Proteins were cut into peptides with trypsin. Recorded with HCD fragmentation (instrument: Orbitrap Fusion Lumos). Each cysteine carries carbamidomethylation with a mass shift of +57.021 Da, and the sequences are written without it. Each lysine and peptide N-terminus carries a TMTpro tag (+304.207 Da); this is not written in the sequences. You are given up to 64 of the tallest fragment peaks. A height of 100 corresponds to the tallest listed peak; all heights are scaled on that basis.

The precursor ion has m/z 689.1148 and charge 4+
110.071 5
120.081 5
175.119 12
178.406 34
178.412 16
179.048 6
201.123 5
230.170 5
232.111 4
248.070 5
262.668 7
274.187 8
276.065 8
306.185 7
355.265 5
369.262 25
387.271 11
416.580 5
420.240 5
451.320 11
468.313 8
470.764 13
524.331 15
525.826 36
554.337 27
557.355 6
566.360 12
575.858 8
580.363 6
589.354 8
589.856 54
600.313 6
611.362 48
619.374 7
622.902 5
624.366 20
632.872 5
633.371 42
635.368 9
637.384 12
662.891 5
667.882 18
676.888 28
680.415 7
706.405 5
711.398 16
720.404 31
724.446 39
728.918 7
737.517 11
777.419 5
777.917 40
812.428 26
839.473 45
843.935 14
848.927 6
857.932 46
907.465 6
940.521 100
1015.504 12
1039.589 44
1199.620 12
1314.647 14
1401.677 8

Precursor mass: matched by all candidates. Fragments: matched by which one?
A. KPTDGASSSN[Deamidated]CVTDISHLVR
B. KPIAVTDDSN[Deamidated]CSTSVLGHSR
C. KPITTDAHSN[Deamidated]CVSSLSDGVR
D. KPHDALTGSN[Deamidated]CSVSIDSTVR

A fits best.

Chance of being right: 0.99
Labelled peaks: 175.119 = y1 | 274.187 = y2 | 387.271 = y3 | 524.331 = y4 | 262.668 = y4++ | 611.362 = y5 | 306.185 = y5++ | 724.446 = y6 | 839.473 = y7 | 420.240 = y7++ | 940.521 = y8 | 470.764 = y8++ | 1039.589 = y9 | 1199.620 = y10 | 600.313 = y10++ | 1314.647 = y11 | 1401.677 = y12 | 737.517 = b1 | 369.262 = b1++ | 468.313 = b3++ | 525.826 = b4++ | 554.337 = b5++ | 589.856 = b6++ | 633.371 = b7++ | 676.888 = b8++ | 720.404 = b9++ | 777.917 = b10++ | 857.932 = b11++ | 907.465 = b12++ | 1015.504 = b14++ | 624.366 = b7-H2O++ | 667.882 = b8-H2O++ | 711.398 = b9-H2O++ | 848.927 = b11-H2O++ | 201.123 = int(VT) | 248.070 = int(N[Deamidated]C-CO) | 276.065 = int(N[Deamidated]C) | 110.071 = immonium H